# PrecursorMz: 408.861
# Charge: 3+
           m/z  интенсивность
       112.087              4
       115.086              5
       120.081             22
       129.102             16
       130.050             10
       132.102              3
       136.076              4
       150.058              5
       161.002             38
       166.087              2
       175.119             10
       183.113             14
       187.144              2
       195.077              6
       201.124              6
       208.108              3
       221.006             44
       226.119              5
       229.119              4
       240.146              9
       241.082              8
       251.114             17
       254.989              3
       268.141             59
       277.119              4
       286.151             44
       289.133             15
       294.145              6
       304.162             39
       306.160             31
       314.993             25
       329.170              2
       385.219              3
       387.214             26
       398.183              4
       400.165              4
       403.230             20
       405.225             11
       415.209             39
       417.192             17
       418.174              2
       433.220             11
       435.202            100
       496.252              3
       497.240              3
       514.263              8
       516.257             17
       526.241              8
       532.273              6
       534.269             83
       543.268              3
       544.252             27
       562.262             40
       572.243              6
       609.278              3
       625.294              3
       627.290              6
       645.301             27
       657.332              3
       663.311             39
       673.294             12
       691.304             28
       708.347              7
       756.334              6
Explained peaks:
m/z 112.09: imm R-17
m/z 120.08: imm F
m/z 150.06: y1
m/z 201.12: int(EV-28)
m/z 208.11: b3-18(2+)
m/z 229.12: int(EV)
m/z 268.14: b2-18
m/z 277.12: int(FE)
m/z 286.15: b2
m/z 289.13: y2-17
m/z 306.16: y2
m/z 385.22: int(VER)
m/z 405.23: a3
m/z 415.21: b3-18
m/z 417.19: y3-18
m/z 418.17: y3-17
m/z 433.22: b3
m/z 435.20: y3
m/z 514.26: int(EVER)
m/z 516.26: y4-18
m/z 534.27: y4
m/z 544.25: b4-18
m/z 562.26: b4
m/z 645.30: y5-18
m/z 663.31: y5
m/z 673.29: b5-18
m/z 691.30: b5
Leading candidate: ERFEEVERM
Confidence: 99%
Runners-up: none
Formula: C51H81N15O18S | Monoisotopic mass: 1223.5605 Da | Cleavages seen: 7 of 8 | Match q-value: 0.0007 | Species: Caenorhabditis elegans | Neutral mass: 1223.561 Da | Cleavage: one end was not made by the enzyme

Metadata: Taxon: Caenorhabditis elegans. Conditions of this sample: strain: syp-4::ha(ie29); gfp::cosa-1(meIs8); genotype: HA-tagged SYP-4, GFP-tagged COSA-1; material: meiotic nuclei from germline; time: young adult (48 hours after L1); medium: peptone-enriched nematode growth medium with E. coli OP50; treatment: bait: anti-HA antibody (SYP-4::HA); extract: anti-HA immunoprecipitation, in-gel digestion. Proteolysis: chymotrypsin.